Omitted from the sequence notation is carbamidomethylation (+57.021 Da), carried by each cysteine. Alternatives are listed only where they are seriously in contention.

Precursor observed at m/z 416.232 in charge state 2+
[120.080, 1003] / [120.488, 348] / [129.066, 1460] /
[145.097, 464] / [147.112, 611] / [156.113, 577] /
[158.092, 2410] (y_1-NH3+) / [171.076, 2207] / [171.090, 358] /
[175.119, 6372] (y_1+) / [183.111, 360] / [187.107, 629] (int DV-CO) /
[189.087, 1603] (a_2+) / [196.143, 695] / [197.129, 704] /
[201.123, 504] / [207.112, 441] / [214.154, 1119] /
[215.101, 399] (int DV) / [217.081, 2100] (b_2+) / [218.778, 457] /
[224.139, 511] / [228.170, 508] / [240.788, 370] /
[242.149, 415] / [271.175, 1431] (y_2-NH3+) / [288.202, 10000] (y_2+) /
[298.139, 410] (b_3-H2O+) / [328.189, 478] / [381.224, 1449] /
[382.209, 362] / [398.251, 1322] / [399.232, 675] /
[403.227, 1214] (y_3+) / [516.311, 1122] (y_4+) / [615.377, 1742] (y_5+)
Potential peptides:
- TDVLDLR [confident, 99%]
PTMs: none | Formula: C35H62N10O13 | Share of listed intensity explained: 63% | Cleavages seen: 5 of 6 | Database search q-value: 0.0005

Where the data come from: Species in the dataset: Candida albicans and Proteus mirabilis HI4320. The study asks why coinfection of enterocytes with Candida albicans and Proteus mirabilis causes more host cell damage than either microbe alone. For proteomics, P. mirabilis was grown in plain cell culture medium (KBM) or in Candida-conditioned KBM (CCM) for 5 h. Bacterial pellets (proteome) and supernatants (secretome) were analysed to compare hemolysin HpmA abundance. Experimental condition: strain: HI4320; medium: KBM cell culture medium; treatment: none (unconditioned medium); time: 5 h. The protease here was trypsin. Measurements were performed with Q Exactive HF as the instrument.